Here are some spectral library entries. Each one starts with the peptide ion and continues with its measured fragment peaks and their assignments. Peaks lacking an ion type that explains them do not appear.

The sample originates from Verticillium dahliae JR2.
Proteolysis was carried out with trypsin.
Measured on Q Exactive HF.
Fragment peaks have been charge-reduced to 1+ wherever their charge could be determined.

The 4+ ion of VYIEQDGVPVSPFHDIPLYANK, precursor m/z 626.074
  (235.145,41%) a2
  (244.130,15%) y2-NH3
  (261.156,41%) y2
  (263.140,44%) b2
  (284.161,18%) int. PVS
  (332.193,35%) y3
  (376.223,10%) b3
  (495.256,17%) y4
  (688.372,13%) y6-NH3
  (701.356,35%) y12++
  (705.392,100%) y6
  (805.374,18%) b7
  (933.509,18%) y8
  (984.464,46%) b9-NH3
  (1597.835,49%) y14
Match confidence: 0.99

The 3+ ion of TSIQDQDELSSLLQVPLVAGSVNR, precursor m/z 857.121
  (183.113,2%) int. SI-H2O
  (183.150,7%) int. PL-CO
  (197.128,1%) int. VP
  (199.180,1%) int. LL-CO
  (201.124,1%) int. SI
  (211.144,8%) int. PL
  (227.174,1%) int. LL
  (242.150,7%) int. IQ
  (284.160,3%) b3-H2O
  (310.212,4%) int. VPL
  (430.230,2%) b4
  (456.767,3%) y9++
  (532.286,9%) y5
  (603.321,13%) y6
  (673.309,2%) b6
  (702.389,11%) y7
  (788.340,1%) b7
  (815.469,4%) y8
  (895.488,1%) y9-NH3
  (899.375,2%) b8-H2O
  (912.528,100%) y9
  (917.381,7%) b8
  (1011.592,13%) y10
  (1030.469,5%) b9
  (1099.486,2%) b10-H2O
  (1117.512,1%) b10
  (1139.651,15%) y11
  (1186.518,9%) b11-H2O
  (1252.724,4%) y12
  (1299.593,3%) b12-H2O
  (1317.612,2%) b12
Match confidence: 0.99

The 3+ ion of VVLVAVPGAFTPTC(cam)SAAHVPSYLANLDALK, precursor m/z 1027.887
  (213.160,8%) int. VL
  (226.118,5%) int. PGA
  (270.182,14%) int. VAV
  (284.197,13%) int. LVA
  (312.228,29%) b3
  (331.233,5%) y3
  (373.188,5%) int. PGAF
  (383.264,35%) int. VLVA
  (411.299,11%) b4
  (446.260,5%) y4
  (454.339,9%) a5
  (474.233,4%) int. PGAFT
  (482.334,50%) b5
  (559.344,1%) y5
  (581.404,8%) b6
  (673.391,1%) y6
  (744.420,3%) y7
  (1065.027,1%) y20++
  (1138.562,2%) y21++
  (1202.597,1%) y23++
  (1204.656,64%) y11
  (1242.122,1%) y24-H2O++
  (1251.131,27%) y24++
  (1303.737,6%) y12
  (1440.771,11%) y13
  (1511.799,4%) y14
  (1669.892,1%) y16
  (1829.886,2%) y17
  (2028.015,38%) y19
  (2484.205,10%) y24-NH3
  (2501.230,100%) y24
  (2600.284,8%) y25
Match confidence: 0.98

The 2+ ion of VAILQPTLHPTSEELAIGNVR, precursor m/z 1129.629
  (171.113,8%) b2
  (175.120,3%) y1
  (199.181,1%) int. IL-CO
  (227.176,2%) int. IL
  (242.150,5%) int. LQ
  (284.197,30%) b3
  (294.181,2%) int. PTL-H2O
  (298.212,3%) int. AIL
  (312.191,1%) int. PTL
  (355.234,4%) int. ILQ
  (369.287,4%) a4
  (397.281,11%) b4
  (426.271,3%) int. AILQ
  (445.253,6%) y4
  (449.251,7%) int. PTLH
  (497.344,2%) a5
  (525.340,6%) b5
  (558.335,1%) y5
  (629.373,3%) y6
  (705.435,1%) b7-H2O
  (723.439,1%) b7
  (742.456,3%) y7
  (818.514,1%) b8-H2O
  (836.515,2%) b8
  (871.499,3%) y8
  (945.584,3%) a9
  (973.584,12%) b9
  (1000.543,1%) y9
  (1087.568,1%) y10
  (1120.613,2%) parent-H2O++
  (1188.620,3%) y11
  (1285.673,86%) y12
  (1422.733,33%) y13
  (1535.805,6%) y14
  (1715.904,1%) y16-H2O
  (1733.916,100%) y16
  (1814.017,1%) b17
  (1843.954,5%) y17-H2O
  (1844.935,4%) y17-NH3
  (1975.051,2%) y18
Match confidence: 0.99

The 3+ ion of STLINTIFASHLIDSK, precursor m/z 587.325
  (129.103,28%) y1-H2O
  (130.086,6%) y1-NH3
  (147.113,11%) y1
  (161.092,24%) a2
  (171.077,26%) b2-H2O
  (187.145,26%) int. TL-CO
  (188.104,12%) int. NT-CO
  (189.087,27%) b2
  (198.088,13%) int. NT-H2O
  (199.181,33%) int. LI-CO
  (215.139,12%) int. TL
  (216.099,26%) int. NT
  (216.135,7%) y2-H2O
  (225.098,6%) int. SH
  (227.175,11%) int. LI
  (228.134,11%) int. IN
  (234.145,50%) y2
  (284.160,65%) b3-H2O
  (302.172,12%) b3
  (311.172,26%) int. INT-H2O
  (329.182,27%) int. INT
  (338.182,10%) int. SHL
  (349.172,15%) y3
  (409.219,9%) int. ASHL
  (442.265,7%) int. TLIN
  (451.266,6%) int. SHLI
  (462.254,15%) y4
  (509.269,6%) y9++
  (575.349,14%) y5
  (712.402,13%) y6
  (799.432,35%) y7
  (870.470,38%) y8
  (999.521,9%) y9-H2O
  (1017.537,100%) y9
  (1130.618,24%) y10
  (1231.658,10%) y11
  (1345.699,6%) y12
Match confidence: 0.99